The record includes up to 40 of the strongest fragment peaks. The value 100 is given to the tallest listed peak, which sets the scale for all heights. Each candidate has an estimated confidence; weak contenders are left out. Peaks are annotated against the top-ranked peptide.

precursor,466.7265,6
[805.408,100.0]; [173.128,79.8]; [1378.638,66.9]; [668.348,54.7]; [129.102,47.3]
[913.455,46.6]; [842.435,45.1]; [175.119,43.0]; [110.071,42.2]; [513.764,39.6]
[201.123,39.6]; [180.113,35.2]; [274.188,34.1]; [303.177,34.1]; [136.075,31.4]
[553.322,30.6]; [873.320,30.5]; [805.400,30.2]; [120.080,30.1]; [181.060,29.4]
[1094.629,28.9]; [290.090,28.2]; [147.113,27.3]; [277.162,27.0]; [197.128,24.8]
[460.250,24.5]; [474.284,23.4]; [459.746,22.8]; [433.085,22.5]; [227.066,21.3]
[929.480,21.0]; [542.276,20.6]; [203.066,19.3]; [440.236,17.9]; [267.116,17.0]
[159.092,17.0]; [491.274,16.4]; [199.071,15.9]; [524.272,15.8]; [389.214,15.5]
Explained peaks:
y1 +R	175.119
y2 +Q	303.177
y3 +H	440.236
y4 +L	553.322
y4 2+	277.162
y5 +D	668.348
y6 +H	805.408
y7 2+ +I	459.746
y8 2+ +E	524.272
y11 +SDE	1378.638
b2-H2O	227.066
Imm-H	110.071
Imm-F	120.080
y7 2+ 13C	460.250
Call: EDDSIRPFKVETSDEEIHDLHQR - 0.90
Error: -0.2 ppm | Explained intensity: 40% | Bond coverage: 9 of 22 | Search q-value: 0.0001 | Protein's organism: Homo sapiens

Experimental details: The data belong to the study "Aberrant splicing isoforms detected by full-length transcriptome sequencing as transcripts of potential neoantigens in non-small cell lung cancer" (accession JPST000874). The origin of the sample is Homo sapiens. Full-length cDNA long-read sequencing of lung adenocarcinoma cell lines was used to catalogue aberrant splicing isoforms and potential neoantigens. Shotgun proteomics of 11 non-small cell lung cancer cell lines, searched against cell-line-specific isoform databases, validated translation of isoform-specific peptides. Sample details: material: cultured cells; health: non-small cell lung cancer; strain: VMRC-LCD; extract: tryptic peptides, SCX-StageTip fractionated. The digestion used trypsin. Data acquired on Orbitrap Fusion Lumos.